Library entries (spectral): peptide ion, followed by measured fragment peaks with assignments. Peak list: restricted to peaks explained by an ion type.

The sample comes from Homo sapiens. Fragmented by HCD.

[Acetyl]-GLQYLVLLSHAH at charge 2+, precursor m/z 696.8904
#1 110.072:44 [immonium H]
#2 136.077:70 [immonium Y]
#3 156.078:56 [y1]
#4 209.105:47 [y2-H2O]
#5 213.126:10 [b2]
#6 227.116:52 [y2]
#7 278.127:18 [internal SHA-H2O]
#8 296.137:56 [internal SHA]
#9 320.176:18 [internal LSH-H2O]
#10 338.186:26 [internal LSH]
#11 341.180:23 [b3]
#12 364.176:42 [y3]
#13 409.222:45 [internal LSHA]
#14 433.203:9 [y4-H2O]
#15 451.210:73 [y4]
#16 451.268:9 [internal LLSH]
#17 564.292:64 [y5]
#18 659.371:10 [y6-H2O]
#19 677.380:100 [y6]
#20 776.447:67 [y7]
#21 889.535:38 [y8]
#22 1052.588:9 [y9]
Conf.: 0.99